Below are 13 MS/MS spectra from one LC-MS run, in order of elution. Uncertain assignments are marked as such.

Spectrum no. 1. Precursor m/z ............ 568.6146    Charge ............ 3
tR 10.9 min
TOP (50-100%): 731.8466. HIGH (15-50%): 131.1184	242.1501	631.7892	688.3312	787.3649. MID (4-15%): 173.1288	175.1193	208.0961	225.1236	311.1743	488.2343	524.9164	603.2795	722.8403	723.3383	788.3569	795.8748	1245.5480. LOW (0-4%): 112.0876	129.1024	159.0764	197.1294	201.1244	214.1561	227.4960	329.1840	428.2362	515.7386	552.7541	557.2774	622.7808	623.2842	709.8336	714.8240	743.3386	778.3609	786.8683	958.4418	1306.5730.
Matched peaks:
immonium R-NH3 112.0876
internal GT 159.0764
internal SI-CO 173.1288
y1 175.1193
internal SI 201.1244
a2 214.1561
b2-NH3 225.1236
b2 242.1501
b3-H2O 311.1743
b3 329.1840
y3-NH3 428.2362
y7^2+ 488.2343
y8^2+ 552.7541
y4-NH3 557.2774
y9^2+ 603.2795
y10-H2O^2+ 622.7808
y10-H2O^2+ M+1 623.2842
y10^2+ 631.7892
y11^2+ 688.3312
y12-H2O^2+ 722.8403
y12-NH3^2+ 723.3383
y12^2+ 731.8466
y5-NH3 743.3386
y13-H2O^2+ 786.8683
y13-NH3^2+ 787.3649
y13^2+ 795.8748
y7-NH3 958.4418
y10-NH3 1245.5480
Best match: LQSIGTENTE[Carbamidomethyl]ENRR (0.65) / LQSIGTENTEE[Carbamidomethyl]NRR (0.10)
Same sequence; the site is what is uncertain.

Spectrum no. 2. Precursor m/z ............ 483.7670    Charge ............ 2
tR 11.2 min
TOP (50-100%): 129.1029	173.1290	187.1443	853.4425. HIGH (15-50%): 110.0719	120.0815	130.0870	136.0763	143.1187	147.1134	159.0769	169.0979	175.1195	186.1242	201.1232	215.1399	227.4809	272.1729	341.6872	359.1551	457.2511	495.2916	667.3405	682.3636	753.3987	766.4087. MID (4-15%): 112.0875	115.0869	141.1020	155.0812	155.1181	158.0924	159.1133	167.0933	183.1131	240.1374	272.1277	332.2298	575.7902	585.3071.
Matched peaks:
y1-H2O 129.1029
y1-NH3 130.0870
immonium Y 136.0763
y1 147.1134
a2 173.1290
b2-H2O 183.1131
b2 201.1232
y3 332.2298
internal SVD[Carbamidomethyl] 359.1551
y4 495.2916
y5 667.3405
y6 766.4087
y7 853.4425
Best match: LSVD[Carbamidomethyl]YGKK (0.90)

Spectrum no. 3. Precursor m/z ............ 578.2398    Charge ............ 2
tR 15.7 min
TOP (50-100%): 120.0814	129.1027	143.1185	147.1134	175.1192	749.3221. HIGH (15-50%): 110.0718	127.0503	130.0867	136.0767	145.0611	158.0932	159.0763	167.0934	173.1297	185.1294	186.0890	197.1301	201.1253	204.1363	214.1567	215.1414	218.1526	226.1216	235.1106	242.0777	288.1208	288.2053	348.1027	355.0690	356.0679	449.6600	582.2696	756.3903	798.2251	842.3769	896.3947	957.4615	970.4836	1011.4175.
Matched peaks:
immonium F 120.0814
b2-H2O 127.0503
b2 145.0611
y1-NH3 158.0932
y1 175.1192
b3-H2O 242.0777
y2 288.2053
y5 749.3221
y6 896.3947
y7 1011.4175
Best match: GSDFD[Carbamidomethyl]C[Carbamidomethyl]ELR (0.50) / GSDFDC[Carbamidomethyl]E[Carbamidomethyl]LR (0.25)
Same sequence; the site is what is uncertain.

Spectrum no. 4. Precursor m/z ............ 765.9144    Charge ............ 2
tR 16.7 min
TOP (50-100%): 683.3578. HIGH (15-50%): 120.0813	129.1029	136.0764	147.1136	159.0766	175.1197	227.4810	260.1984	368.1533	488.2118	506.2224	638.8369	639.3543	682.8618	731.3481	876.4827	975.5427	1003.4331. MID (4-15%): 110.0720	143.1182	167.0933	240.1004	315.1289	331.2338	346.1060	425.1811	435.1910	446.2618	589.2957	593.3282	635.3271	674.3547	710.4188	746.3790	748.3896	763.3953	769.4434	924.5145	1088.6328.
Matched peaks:
y1-H2O 129.1029
y1 147.1136
a1 159.0766
b2 315.1289
b3-H2O 425.1811
y7 635.3271
y8-NH3 746.3790
y8 763.3953
y9 876.4827
y10 975.5427
y11 1088.6328
Best match: [Carbamidomethyl]-EQQIVIQSSGGLSK (0.60) / E[Carbamidomethyl]QQIVIQSSGGLSK (0.10)
Same sequence; the site is what is uncertain.

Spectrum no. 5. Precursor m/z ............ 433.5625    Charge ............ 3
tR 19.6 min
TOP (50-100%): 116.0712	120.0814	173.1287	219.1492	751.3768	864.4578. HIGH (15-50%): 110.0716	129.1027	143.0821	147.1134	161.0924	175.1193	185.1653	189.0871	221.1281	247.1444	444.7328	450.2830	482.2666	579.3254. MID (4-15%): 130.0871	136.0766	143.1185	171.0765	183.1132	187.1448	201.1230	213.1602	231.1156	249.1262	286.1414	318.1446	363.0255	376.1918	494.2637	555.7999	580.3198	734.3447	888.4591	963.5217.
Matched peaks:
immonium F 120.0814
a2 161.0924
b2-H2O 171.0765
y1 175.1193
internal VL-CO 185.1653
b2 189.0871
internal VL 213.1602
internal FV-CO 219.1492
internal FV 247.1444
internal LD[Carbamidomethyl] 286.1414
b3-H2O 318.1446
y5^2+ 376.1918
y3 450.2830
y7^2+ 482.2666
y8^2+ 555.7999
y4 579.3254
y5-NH3 734.3447
y5 751.3768
y6 864.4578
y7 963.5217
Best match: STFVLD[Carbamidomethyl]EFKR (0.75)

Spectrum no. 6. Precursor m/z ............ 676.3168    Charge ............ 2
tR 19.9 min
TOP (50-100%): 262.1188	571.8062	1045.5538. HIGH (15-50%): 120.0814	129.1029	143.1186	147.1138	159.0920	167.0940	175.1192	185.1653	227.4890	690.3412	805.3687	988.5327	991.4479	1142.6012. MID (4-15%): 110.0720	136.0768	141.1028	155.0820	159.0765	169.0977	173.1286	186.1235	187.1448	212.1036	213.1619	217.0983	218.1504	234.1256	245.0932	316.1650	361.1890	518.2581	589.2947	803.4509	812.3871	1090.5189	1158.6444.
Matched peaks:
immonium F 120.0814
y1-H2O 129.1029
y1 147.1138
immonium W 159.0920
a2 234.1256
b2-NH3 245.0932
b2 262.1188
b3 361.1890
y4 518.2581
y5 589.2947
y6 690.3412
y7 805.3687
y8 991.4479
y9 1090.5189
Best match: FNVWDTAGQE[Carbamidomethyl]K (0.70)

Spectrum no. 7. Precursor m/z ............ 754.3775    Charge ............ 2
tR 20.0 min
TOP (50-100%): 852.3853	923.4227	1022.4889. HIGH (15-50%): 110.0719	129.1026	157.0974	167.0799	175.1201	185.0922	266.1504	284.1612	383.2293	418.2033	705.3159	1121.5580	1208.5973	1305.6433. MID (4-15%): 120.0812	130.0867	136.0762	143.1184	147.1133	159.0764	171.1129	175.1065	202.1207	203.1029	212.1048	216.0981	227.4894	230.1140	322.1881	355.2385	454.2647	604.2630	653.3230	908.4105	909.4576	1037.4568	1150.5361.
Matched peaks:
immonium F 120.0812
internal VA-CO 143.1184
internal VA 171.1129
a2 175.1065
y1 175.1201
b2-H2O 185.0922
b2 203.1029
internal PSV-H2O 266.1504
internal PSV 284.1612
internal PSVV 383.2293
y3 418.2033
internal PSVVA 454.2647
y5 604.2630
y12^2+ 653.3230
y6 705.3159
y7 852.3853
y8 923.4227
y9 1022.4889
y10 1121.5580
y11 1208.5973
y12 1305.6433
Best match: TTPSVVAFTADGE[Carbamidomethyl]R (0.70)

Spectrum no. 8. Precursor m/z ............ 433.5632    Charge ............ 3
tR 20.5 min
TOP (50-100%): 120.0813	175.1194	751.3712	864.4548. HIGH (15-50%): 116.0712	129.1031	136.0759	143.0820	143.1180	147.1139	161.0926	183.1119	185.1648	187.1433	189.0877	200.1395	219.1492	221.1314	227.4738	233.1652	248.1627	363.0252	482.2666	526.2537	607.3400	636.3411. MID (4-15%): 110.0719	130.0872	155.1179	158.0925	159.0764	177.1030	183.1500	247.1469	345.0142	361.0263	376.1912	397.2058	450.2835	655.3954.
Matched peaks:
immonium F 120.0813
y1-NH3 158.0925
a2 161.0926
y1 175.1194
b2 189.0877
y5^2+ 376.1912
y3 450.2835
y7^2+ 482.2666
y4 636.3411
y5 751.3712
y6 864.4548
Best match: STFVLDE[Carbamidomethyl]FKR (0.65) / STFVLD[Carbamidomethyl]EFKR (0.05)
Same sequence; the site is what is uncertain.

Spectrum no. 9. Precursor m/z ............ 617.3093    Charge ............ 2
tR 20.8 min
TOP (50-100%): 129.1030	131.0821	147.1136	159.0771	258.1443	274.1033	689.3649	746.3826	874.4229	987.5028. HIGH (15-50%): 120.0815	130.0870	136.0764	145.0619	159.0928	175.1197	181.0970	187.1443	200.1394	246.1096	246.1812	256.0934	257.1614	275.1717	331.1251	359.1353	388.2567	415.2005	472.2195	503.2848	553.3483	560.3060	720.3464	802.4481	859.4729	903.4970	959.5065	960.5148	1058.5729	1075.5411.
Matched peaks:
y1-H2O 129.1030
y1-NH3 130.0870
a2 131.0821
y1 147.1136
b2 159.0771
immonium W 159.0928
a3 246.1096
b3-H2O 256.0934
y2-H2O 257.1614
y2-NH3 258.1443
b3 274.1033
y2 275.1717
internal WD[Carbamidomethyl] 359.1353
y3 388.2567
internal LWD[Carbamidomethyl] 472.2195
y4 560.3060
y5 746.3826
y6 859.4729
y7 960.5148
y8 1075.5411
Best match: SADTLWD[Carbamidomethyl]IQK (0.40) / SAD[Carbamidomethyl]TLWDIQK (0.30)
Same sequence; the site is what is uncertain.

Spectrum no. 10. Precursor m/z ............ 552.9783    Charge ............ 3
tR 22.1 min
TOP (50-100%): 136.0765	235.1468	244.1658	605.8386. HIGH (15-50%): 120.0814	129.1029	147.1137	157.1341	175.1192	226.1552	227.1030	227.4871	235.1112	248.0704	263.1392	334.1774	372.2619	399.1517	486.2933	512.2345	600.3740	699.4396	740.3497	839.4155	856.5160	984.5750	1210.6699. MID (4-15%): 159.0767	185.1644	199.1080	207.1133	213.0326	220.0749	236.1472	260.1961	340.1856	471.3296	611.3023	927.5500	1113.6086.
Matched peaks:
y1-H2O 129.1029
immonium Y 136.0765
y1 147.1137
internal PE-CO 199.1080
y2-H2O 226.1552
internal PE 227.1030
a2 235.1468
y2 244.1658
b2 263.1392
b3 334.1774
internal LPE 340.1856
y3 372.2619
internal PED[Carbamidomethyl] 399.1517
y4 471.3296
internal LPED[Carbamidomethyl] 512.2345
y5 600.3740
y10^2+ 605.8386
internal PED[Carbamidomethyl]LV 611.3023
y6 699.4396
internal PED[Carbamidomethyl]LVE 740.3497
y8 984.5750
y9 1113.6086
y10 1210.6699
Best match: VYALPED[Carbamidomethyl]LVEVKPK (0.50) / VYALPE[Carbamidomethyl]DLVEVKPK (0.20)
Same sequence; the site is what is uncertain.

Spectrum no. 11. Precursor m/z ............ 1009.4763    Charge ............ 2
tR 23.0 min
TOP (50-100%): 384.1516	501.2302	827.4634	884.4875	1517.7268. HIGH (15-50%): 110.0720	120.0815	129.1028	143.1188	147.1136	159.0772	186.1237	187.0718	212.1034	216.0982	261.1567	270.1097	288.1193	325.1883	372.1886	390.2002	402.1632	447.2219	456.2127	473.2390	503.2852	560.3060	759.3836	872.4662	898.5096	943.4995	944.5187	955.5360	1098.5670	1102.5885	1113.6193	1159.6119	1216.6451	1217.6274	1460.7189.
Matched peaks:
immonium F 120.0815
y1-H2O 129.1028
y1 147.1136
a2 159.0772
b2 187.0718
internal PN 212.1034
internal TN 216.0982
y2 261.1567
b3-H2O 270.1097
b3 288.1193
internal PNI 325.1883
y3-H2O 372.1886
b4-H2O 384.1516
y3 390.2002
b4 402.1632
a5 473.2390
b5 501.2302
y4 503.2852
y7 827.4634
y8 898.5096
y10 1102.5885
y11 1159.6119
y13 1460.7189
y14 1517.7268
Best match: DATNVGD[Carbamidomethyl]EGGFAPNILENK (0.45) / DATNVGDE[Carbamidomethyl]GGFAPNILENK (0.25)
Same sequence; the site is what is uncertain.

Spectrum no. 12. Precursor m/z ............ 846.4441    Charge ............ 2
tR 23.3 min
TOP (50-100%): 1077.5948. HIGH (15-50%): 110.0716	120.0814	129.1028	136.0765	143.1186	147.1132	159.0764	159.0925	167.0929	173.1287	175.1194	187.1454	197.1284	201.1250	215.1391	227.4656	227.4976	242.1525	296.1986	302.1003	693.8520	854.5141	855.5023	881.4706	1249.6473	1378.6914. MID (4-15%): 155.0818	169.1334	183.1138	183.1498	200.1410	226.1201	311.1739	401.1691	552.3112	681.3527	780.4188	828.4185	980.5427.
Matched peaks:
immonium Y 136.0765
internal TV-CO 173.1287
y1 175.1194
internal TV-H2O 183.1138
a2 187.1454
b2-H2O 197.1284
internal TV 201.1250
b2 215.1391
b3-H2O 296.1986
internal ED[Carbamidomethyl] 302.1003
internal VED[Carbamidomethyl] 401.1691
y4 552.3112
y5 681.3527
y6 780.4188
y7 881.4706
y8 980.5427
y9 1077.5948
y10 1249.6473
y11 1378.6914
Best match: LTVED[Carbamidomethyl]PVTVEYITR (0.75)

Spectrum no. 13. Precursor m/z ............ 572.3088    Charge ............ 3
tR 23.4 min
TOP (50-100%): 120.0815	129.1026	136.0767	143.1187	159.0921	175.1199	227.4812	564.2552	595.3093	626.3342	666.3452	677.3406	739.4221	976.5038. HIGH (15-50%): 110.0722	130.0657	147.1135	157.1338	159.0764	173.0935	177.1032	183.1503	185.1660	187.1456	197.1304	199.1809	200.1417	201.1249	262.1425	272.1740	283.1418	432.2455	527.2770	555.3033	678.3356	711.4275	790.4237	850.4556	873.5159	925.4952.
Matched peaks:
immonium W 159.0921
y1 175.1199
b4 555.3033
y5 564.2552
b5 626.3342
y6 677.3406
a6 711.4275
b6 739.4221
y7 790.4237
b7 925.4952
y8 976.5038
Best match: [Carbamidomethyl]-RVNQAIWLLC[Carbamidomethyl]TGAR (0.60)

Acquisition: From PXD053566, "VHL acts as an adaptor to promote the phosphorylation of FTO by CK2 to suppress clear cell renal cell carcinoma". The sample was sourced from Homo sapiens. The proteins underwent trypsin digestion. MS/MS on Q Exactive HF, fragmentation by HCD.